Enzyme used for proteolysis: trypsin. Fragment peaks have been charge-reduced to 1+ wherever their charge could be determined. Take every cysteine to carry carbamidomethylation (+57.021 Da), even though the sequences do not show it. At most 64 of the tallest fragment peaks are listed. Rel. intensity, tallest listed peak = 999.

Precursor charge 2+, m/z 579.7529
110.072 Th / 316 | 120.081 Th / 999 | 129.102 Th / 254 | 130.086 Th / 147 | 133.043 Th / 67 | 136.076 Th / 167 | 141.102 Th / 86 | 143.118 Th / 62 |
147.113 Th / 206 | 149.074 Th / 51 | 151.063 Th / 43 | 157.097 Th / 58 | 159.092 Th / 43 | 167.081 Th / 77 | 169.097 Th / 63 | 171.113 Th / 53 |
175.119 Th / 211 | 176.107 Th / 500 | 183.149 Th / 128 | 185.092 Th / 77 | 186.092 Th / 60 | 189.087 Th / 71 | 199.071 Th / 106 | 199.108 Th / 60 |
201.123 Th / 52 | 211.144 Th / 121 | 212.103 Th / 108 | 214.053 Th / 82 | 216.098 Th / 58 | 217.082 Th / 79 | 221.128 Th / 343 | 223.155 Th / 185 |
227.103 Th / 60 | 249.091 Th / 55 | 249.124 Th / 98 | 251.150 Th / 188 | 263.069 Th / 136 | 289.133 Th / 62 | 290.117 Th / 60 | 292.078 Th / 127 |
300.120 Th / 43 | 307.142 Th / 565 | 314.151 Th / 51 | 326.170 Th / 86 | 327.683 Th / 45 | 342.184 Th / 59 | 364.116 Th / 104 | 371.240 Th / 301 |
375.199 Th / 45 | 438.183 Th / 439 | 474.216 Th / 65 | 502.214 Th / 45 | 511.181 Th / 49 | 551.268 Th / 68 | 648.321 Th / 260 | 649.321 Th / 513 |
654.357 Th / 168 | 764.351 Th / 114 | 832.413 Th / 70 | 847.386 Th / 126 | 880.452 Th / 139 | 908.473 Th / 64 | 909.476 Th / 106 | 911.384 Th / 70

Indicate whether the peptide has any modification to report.
Yes. To report: oxidation on M3.

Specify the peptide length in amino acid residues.
The peptide is 9 residues long.

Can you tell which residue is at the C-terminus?
Lysine, written K.

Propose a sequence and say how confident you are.
FTM(ox)DPIMCK 0.99

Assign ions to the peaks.
147.113,y1
307.142,y2
438.183,y3
551.268,y4
648.321,y5
249.124,b2
511.181,b4
129.102,y1-H2O
130.086,y1-NH3
289.133,y2-H2O
290.117,y2-NH3
221.128,a2
326.170,int DPI
342.184,int PIM
364.116,int TM(ox)D
502.214,int PIMC
120.081,imm. F
133.043,imm. C(cam)

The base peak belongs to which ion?
The ion observed at m/z 120.081 is imm. F. It represents the immonium ion of phenylalanine.